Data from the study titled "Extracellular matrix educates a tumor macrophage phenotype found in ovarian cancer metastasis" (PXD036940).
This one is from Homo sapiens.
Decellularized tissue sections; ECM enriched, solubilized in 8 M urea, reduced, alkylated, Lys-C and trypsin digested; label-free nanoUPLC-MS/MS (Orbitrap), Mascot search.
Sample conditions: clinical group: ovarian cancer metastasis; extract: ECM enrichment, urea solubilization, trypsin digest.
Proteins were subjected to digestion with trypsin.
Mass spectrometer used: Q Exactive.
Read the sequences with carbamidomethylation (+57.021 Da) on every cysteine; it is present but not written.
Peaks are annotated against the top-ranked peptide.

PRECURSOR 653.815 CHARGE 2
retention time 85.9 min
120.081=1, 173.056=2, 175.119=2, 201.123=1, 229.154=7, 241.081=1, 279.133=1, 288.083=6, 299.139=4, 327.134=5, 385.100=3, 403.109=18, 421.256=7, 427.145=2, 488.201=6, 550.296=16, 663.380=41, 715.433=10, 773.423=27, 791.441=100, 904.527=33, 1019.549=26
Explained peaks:
120.081: Imm-F
173.056: b(2)
175.119: y(1)
288.083: b(3)
385.100: b(4)-H2O
403.109: b(4)
421.256: y(3)
550.296: y(4)
663.380: y(5)
773.423: y(6)-H2O
791.441: y(6)
904.527: y(7)
1019.549: y(8)
Candidate: DGDDIQLEFVR, 0.99
Mods: none
Chemical formula: C56H87N15O21
Calculated monoisotopic mass: 1305.6201 Da
Cleavages seen: 8 of 10
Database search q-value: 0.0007
Species: Homo sapiens
Observed mass: 1305.615 Da